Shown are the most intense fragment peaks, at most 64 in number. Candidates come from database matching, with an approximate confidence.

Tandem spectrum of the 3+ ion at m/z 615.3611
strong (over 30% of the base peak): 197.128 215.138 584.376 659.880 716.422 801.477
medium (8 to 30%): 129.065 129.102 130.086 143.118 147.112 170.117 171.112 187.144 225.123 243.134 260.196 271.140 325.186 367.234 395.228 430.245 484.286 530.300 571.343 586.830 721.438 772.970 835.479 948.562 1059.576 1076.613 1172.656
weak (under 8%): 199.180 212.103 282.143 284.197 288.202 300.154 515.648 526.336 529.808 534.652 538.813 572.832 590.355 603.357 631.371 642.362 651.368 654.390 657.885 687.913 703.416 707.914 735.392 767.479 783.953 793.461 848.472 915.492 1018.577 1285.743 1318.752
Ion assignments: 147.112: y1; 260.196: y2; 187.144: y3^2; 584.376: y5; 721.438: y6; 835.479: y7; 948.562: y8; 1076.613: y9; 538.813: y9^2; 1318.752: y10; 659.880: y10^2; 716.422: y11^2; 772.970: y12^2; 515.648: y12^3; 801.477: y13^2; 534.652: y13^3; 243.134: b2; 300.154: b3; 129.102: y1-H2O; 130.086: y1-NH3; 530.300: y9-NH3^2; 651.368: y10-NH3^2; 707.914: y11-NH3^2; 225.123: b2-H2O; 282.143: b3-H2O; 395.228: b4-H2O; 215.138: a2; 143.118: int. IG-CO; 171.112: int. IG; 212.103: int. PN; 284.197: int. IGL; 325.186: int. PNI; 484.286: int. LK[GG]Q; 526.336: int. GLLK[GG]
Possible peptides: {"EIGLLK[GG]QLNHPNIIK": "almost certain, 99%"}
Chemical formula: C83H142N24O23 | Protein's organism: Mus musculus | Neutral mass: 1843.061 Da

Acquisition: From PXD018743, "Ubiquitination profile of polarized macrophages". The sample comes from Mus musculus. Proteins were cut into peptides with trypsin. The instrument in this experiment was Q Exactive; ions were fragmented by HCD.